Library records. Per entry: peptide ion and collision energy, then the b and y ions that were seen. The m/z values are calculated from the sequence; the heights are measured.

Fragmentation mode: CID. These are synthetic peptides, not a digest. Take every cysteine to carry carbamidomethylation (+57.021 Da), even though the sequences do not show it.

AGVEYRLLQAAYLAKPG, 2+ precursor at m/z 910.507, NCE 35
	(301.19 77) <y3>
	(357.18 10) <b4>
	(372.22 42) <y4>
	(485.31 49) <y5>
	(515.79 56) <b9^2+>
	(516.30 46) <y10^2+>
	(520.24 11) <b5>
	(551.31 272) <b10^2+>
	(572.84 128) <y11^2+>
	(586.82 487) <b11^2+>
	(648.37 76) <y6>
	(668.36 1000) <b12^2+>
	(676.34 87) <b6>
	(719.41 46) <y7>
	(724.90 546) <b13^2+>
	(732.42 209) <y13^2+>
	(760.42 303) <b14^2+>
	(789.43 89) <b7>
	(790.45 90) <y8>
	(796.94 12) <y14^2+>
	(824.46 67) <b15^2+>
	(846.48 37) <y15^2+>
	(872.99 323) <b16^2+>
	(902.51 143) <b8>
	(918.50 9) <y9>
	(1030.57 326) <b9>
	(1031.59 240) <y10>
	(1101.61 281) <b10>
	(1144.67 24) <y11>
	(1172.64 659) <b11>
	(1300.77 8) <y12>
	(1335.71 443) <b12>
	(1448.79 591) <b13>
	(1463.84 4) <y13>
	(1519.83 897) <b14>
	(1592.88 1) <y14>
	(1647.92 85) <b15>

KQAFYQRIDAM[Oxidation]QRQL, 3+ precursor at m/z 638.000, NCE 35
	(238.14 1) <b4^2+>
	(257.16 11) <b2>
	(260.16 4) <y2>
	(328.20 10) <b3>
	(346.18 1) <y5^2+>
	(381.70 3) <y6^2+>
	(416.26 8) <y3>
	(439.21 7) <y7^2+>
	(461.75 11) <b7^2+>
	(475.27 10) <b4>
	(495.76 5) <y8^2+>
	(518.29 13) <b8^2+>
	(544.32 20) <y4>
	(573.81 29) <y9^2+>
	(575.80 79) <b9^2+>
	(611.32 273) <b10^2+>
	(638.33 1) <b5>
	(684.84 11) <b11^2+>
	(691.36 10) <y5>
	(719.37 76) <y11^2+>
	(748.87 8) <b12^2+>
	(762.39 119) <y6>
	(766.39 5) <b6>
	(792.90 169) <y12^2+>
	(826.92 22) <b13^2+>
	(828.42 626) <y13^2+>
	(877.42 13) <y7>
	(890.95 5) <b14^2+>
	(892.45 1000) <y14^2+>
	(922.49 1) <b7>
	(990.50 7) <y8>
	(1035.57 1) <b8>
	(1146.60 2) <y9>
	(1150.60 1) <b9>
	(1221.64 1) <b10>

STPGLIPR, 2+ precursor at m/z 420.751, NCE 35
	(175.12 1) <y1>
	(189.09 33) <b2>
	(272.17 10) <y2>
	(286.14 1) <b3>
	(326.71 1000) <y6^2+>
	(343.16 2) <b4>
	(377.23 1) <y7^2+>
	(385.26 22) <y3>
	(456.25 17) <b5>
	(498.34 3) <y4>
	(555.36 6) <y5>
	(569.33 7) <b6>
	(652.41 95) <y6>
	(666.38 1) <b7>
	(753.46 1) <y7>

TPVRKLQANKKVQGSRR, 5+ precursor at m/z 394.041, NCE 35
	(140.09 8) <y3^3+>
	(175.12 82) <y1>
	(199.11 39) <b2>
	(209.63 53) <y3^2+>
	(227.64 7) <b4^2+>
	(238.14 38) <y4^2+>
	(277.50 302) <y7^3+>
	(291.69 74) <b5^2+>
	(298.18 67) <b3>
	(298.86 42) <b8^3+>
	(302.17 120) <y5^2+>
	(320.20 124) <y8^3+>
	(331.22 52) <y2>
	(336.87 14) <b9^3+>
	(348.23 151) <b6^2+>
	(351.70 1000) <y6^2+>
	(358.22 69) <y9^3+>
	(381.90 745) <y10^3+>
	(415.75 391) <y7^2+>
	(422.27 203) <b11^3+>
	(424.58 192) <y11^3+>
	(447.78 81) <b8^2+>
	(454.28 103) <b4>
	(455.29 84) <b12^3+>
	(479.80 54) <y8^2+>
	(497.98 36) <b13^3+>
	(504.80 103) <b9^2+>
	(504.97 103) <y13^3+>
	(536.82 23) <y9^2+>
	(545.99 20) <b15^3+>
	(557.01 7) <y14^3+>
	(568.85 258) <b10^2+>
	(572.34 62) <y10^2+>
	(582.37 63) <b5>
	(603.33 16) <y5>
	(632.90 28) <b11^2+>
	(636.37 45) <y11^2+>
	(695.46 31) <b6>
	(702.40 10) <y6>
	(823.51 17) <b7>
	(1008.59 7) <b9>

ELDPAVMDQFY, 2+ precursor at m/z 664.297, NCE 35
	(243.13 13) <b2>
	(329.15 78) <y2>
	(358.16 44) <b3>
	(455.21 45) <b4>
	(457.21 31) <y3>
	(526.25 120) <b5>
	(572.24 353) <y4>
	(625.32 1000) <b6>
	(703.28 895) <y5>
	(756.36 452) <b7>
	(802.34 58) <y6>
	(871.39 48) <b8>
	(873.38 16) <y7>
	(970.43 130) <y8>
	(999.45 141) <b9>
	(1085.46 8) <y9>
	(1146.51 148) <b10>

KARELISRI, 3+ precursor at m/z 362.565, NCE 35
	(132.10 9) <y1>
	(178.62 3) <b3^2+>
	(188.12 3) <y3^2+>
	(200.14 2) <b2>
	(243.15 8) <b4^2+>
	(244.66 22) <y4^2+>
	(288.20 5) <y2>
	(299.69 13) <b5^2+>
	(301.21 5) <y5^2+>
	(356.23 10) <b6^2+>
	(356.24 10) <b3>
	(375.24 182) <y3>
	(399.75 3) <b7^2+>
	(443.78 65) <y7^2+>
	(479.30 1000) <y8^2+>
	(485.28 10) <b4>
	(488.32 90) <y4>
	(598.37 3) <b5>
	(601.40 28) <y5>
	(711.45 1) <b6>
	(730.45 2) <y6>
	(886.55 1) <y7>

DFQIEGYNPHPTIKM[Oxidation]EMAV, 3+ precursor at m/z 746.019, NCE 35
	(263.10 35) <b2>
	(320.16 2) <y3>
	(391.16 146) <b3>
	(419.21 5) <y7^2+>
	(449.21 4) <y4>
	(504.25 139) <b4>
	(518.26 19) <y9^2+>
	(586.79 44) <y10^2+>
	(596.24 8) <y5>
	(601.27 24) <b10^2+>
	(633.29 157) <b5>
	(635.32 228) <y11^2+>
	(690.31 72) <b6>
	(692.34 277) <y12^2+>
	(700.32 81) <b12^2+>
	(724.34 110) <y6>
	(773.87 139) <y13^2+>
	(802.38 848) <y14^2+>
	(820.91 16) <b14^2+>
	(837.42 20) <y7>
	(853.37 79) <b7>
	(866.91 1000) <y15^2+>
	(894.42 15) <b15^2+>
	(923.45 400) <y16^2+>
	(938.47 29) <y8>
	(967.42 54) <b8>
	(987.48 144) <y17^2+>
	(1024.47 21) <b17^2+>
	(1035.52 28) <y9>
	(1059.98 49) <b18^2+>
	(1061.01 29) <y18^2+>
	(1064.47 13) <b9>
	(1172.58 3) <y10>
	(1201.53 7) <b10>
	(1269.63 7) <y11>
	(1298.58 1) <b11>
	(1383.68 2) <y12>
	(1546.74 1) <y13>
	(1787.84 1) <b15>

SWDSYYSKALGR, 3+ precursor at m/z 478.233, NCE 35
	(173.12 2) <y3^2+>
	(175.12 2) <y1>
	(232.14 3) <y2>
	(274.12 124) <b2>
	(316.20 4) <y6^2+>
	(345.22 6) <y3>
	(389.15 16) <b3>
	(397.73 10) <y7^2+>
	(416.26 9) <y4>
	(509.22 3) <b8^2+>
	(522.78 90) <y9^2+>
	(544.36 4) <y5>
	(544.74 4) <b9^2+>
	(580.29 1000) <y10^2+>
	(601.28 2) <b10^2+>
	(629.79 1) <b11^2+>
	(631.39 4) <y6>
	(639.24 3) <b5>
	(673.33 29) <y11^2+>
	(794.45 2) <y7>
	(802.30 1) <b6>
	(889.34 1) <b7>
	(957.52 1) <y8>
	(1017.43 1) <b8>
	(1044.55 1) <y9>
	(1088.47 1) <b9>

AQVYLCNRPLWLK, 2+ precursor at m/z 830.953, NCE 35
	(260.20 89) <y2>
	(299.17 99) <b3>
	(406.76 7) <y6^2+>
	(446.28 123) <y3>
	(462.23 50) <b4>
	(503.25 17) <b8^2+>
	(559.36 23) <y4>
	(575.32 58) <b5>
	(600.34 75) <y9^2+>
	(608.32 56) <b10^2+>
	(656.41 348) <y5>
	(681.87 525) <y10^2+>
	(701.36 227) <b11^2+>
	(731.41 651) <y11^2+>
	(735.35 60) <b6>
	(757.90 156) <b12^2+>
	(795.43 158) <y12^2+>
	(812.51 1000) <y6>
	(849.39 14) <b7>
	(926.56 188) <y7>
	(1005.49 402) <b8>
	(1086.59 533) <y8>
	(1102.55 11) <b9>
	(1199.67 369) <y9>
	(1215.63 302) <b10>
	(1362.74 298) <y10>
	(1401.71 288) <b11>
	(1461.80 145) <y11>
	(1514.79 241) <b12>
	(1589.86 1) <y12>

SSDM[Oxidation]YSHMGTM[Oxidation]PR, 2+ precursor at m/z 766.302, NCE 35
	(272.17 162) <y2>
	(290.10 24) <b3>
	(354.66 14) <y6^2+>
	(419.21 153) <y3>
	(437.13 137) <b4>
	(466.71 50) <y8^2+>
	(478.17 42) <b8^2+>
	(506.68 30) <b9^2+>
	(520.25 80) <y4>
	(548.24 108) <y9^2+>
	(577.28 736) <y5>
	(600.20 112) <b5>
	(621.76 1000) <y10^2+>
	(630.72 46) <b11^2+>
	(679.25 558) <b12^2+>
	(679.27 558) <y11^2+>
	(687.23 91) <b6>
	(708.32 754) <y6>
	(722.79 212) <y12^2+>
	(824.29 276) <b7>
	(845.38 588) <y7>
	(932.41 616) <y8>
	(955.33 449) <b8>
	(1012.35 77) <b9>
	(1095.47 216) <y9>
	(1113.40 64) <b10>
	(1242.51 39) <y10>
	(1260.43 143) <b11>
	(1357.49 20) <b12>
	(1357.53 20) <y11>

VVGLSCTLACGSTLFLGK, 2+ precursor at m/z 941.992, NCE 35
	(317.22 115) <y3>
	(369.25 27) <b4>
	(456.28 37) <b5>
	(464.29 301) <y4>
	(527.27 2) <y10^2+>
	(577.37 159) <y5>
	(583.82 11) <y11^2+>
	(616.31 44) <b6>
	(634.34 16) <y12^2+>
	(678.42 171) <y6>
	(714.35 53) <y13^2+>
	(717.36 57) <b7>
	(765.45 140) <y7>
	(822.47 609) <y8>
	(830.44 226) <b8>
	(901.48 247) <b9>
	(982.50 859) <y9>
	(1053.54 1000) <y10>
	(1061.51 130) <b10>
	(1118.53 48) <b11>
	(1166.62 321) <y11>
	(1205.57 28) <b12>
	(1267.67 224) <y12>
	(1306.61 30) <b13>
	(1419.70 109) <b14>
	(1427.70 121) <y13>
	(1514.73 187) <y14>
	(1566.77 142) <b15>
	(1627.82 13) <y15>
	(1679.85 178) <b16>
	(1684.84 12) <y16>
	(1736.87 40) <b17>

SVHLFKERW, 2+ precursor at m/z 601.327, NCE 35
	(187.11 2) <b2>
	(205.10 12) <y1>
	(219.13 1) <b4^2+>
	(324.17 186) <b3>
	(361.20 48) <y2>
	(383.21 3) <y5^2+>
	(421.23 2) <b7^2+>
	(437.25 98) <b4>
	(439.75 16) <y6^2+>
	(490.24 96) <y3>
	(499.28 146) <b8^2+>
	(508.28 1000) <y7^2+>
	(557.81 41) <y8^2+>
	(584.32 125) <b5>
	(618.34 121) <y4>
	(712.41 14) <b6>
	(765.40 370) <y5>
	(841.46 20) <b7>
	(878.49 236) <y6>
	(997.56 7) <b8>
	(1015.55 30) <y7>

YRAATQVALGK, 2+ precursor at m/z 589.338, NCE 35
	(204.13 294) <y2>
	(244.17 5) <y5^2+>
	(282.15 7) <b5^2+>
	(308.19 1) <y6^2+>
	(317.22 299) <y3>
	(320.17 75) <b2>
	(346.18 26) <b6^2+>
	(388.26 266) <y4>
	(391.21 21) <b3>
	(394.24 2) <y8^2+>
	(395.71 118) <b7^2+>
	(429.76 21) <y9^2+>
	(431.23 99) <b8^2+>
	(462.25 49) <b4>
	(487.32 94) <y5>
	(507.81 66) <y10^2+>
	(516.29 29) <b10^2+>
	(563.29 51) <b5>
	(615.38 21) <y6>
	(691.35 235) <b6>
	(716.43 51) <y7>
	(787.47 47) <y8>
	(790.42 413) <b7>
	(858.50 211) <y9>
	(861.46 952) <b8>
	(974.54 1000) <b9>
	(1014.61 10) <y10>
	(1031.56 403) <b10>